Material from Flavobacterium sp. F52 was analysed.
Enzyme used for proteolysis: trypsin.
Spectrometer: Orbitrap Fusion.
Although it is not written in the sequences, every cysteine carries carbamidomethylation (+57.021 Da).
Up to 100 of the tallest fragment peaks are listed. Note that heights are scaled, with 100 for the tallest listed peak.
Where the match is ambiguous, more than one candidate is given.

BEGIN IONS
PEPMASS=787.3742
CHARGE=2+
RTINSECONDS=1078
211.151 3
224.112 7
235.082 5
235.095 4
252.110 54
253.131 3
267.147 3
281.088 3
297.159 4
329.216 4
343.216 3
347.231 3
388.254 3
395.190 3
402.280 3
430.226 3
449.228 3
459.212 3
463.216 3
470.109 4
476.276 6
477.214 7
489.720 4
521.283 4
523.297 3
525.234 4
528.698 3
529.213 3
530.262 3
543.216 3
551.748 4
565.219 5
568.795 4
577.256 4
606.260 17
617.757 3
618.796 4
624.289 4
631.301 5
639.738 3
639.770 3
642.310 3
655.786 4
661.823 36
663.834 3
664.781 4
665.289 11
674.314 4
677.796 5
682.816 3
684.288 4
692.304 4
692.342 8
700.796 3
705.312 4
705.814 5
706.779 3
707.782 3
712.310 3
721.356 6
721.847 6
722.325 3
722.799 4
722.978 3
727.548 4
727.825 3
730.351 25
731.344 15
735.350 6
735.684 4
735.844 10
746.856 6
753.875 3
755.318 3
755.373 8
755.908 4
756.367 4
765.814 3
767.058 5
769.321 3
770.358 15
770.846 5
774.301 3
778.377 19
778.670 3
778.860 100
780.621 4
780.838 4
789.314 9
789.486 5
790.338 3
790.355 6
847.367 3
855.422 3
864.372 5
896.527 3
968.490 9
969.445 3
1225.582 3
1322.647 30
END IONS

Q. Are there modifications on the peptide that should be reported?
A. Modifications to report: none.

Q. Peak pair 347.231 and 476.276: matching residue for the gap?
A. Gap: 129.045 | Match: glutamate (E) | Residue mass: 129.043

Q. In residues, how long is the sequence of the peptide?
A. 14 amino acid residues.

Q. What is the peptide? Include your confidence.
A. NHPAGEYLSEETVK
Probability: 99%
Could also be: none in contention

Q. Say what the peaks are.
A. 347.231 is y3, 476.276 is y4, 692.342 is y6, 968.490 is y8, 1225.582 is y11, 1322.647 is y12, 661.823 is y12^2+, 730.351 is y13^2+, 252.110 is b2, 477.214 is b5, 606.260 is b6, 769.321 is b7, 969.445 is b9, 664.781 is b12^2+, 329.216 is y3-H2O, 721.356 is y13-H2O^2+, 721.847 is y13-NH3^2+, 235.082 is b2-NH3, 459.212 is b5-H2O, 655.786 is b12-H2O^2+, 705.312 is b13-H2O^2+, 705.814 is b13-NH3^2+, 224.112 is a2, 778.377 is precursor-H2O^2+, 778.860 is precursor-NH3^2+, 463.216 is internal-GEYL, 631.301 is internal-PAGEYL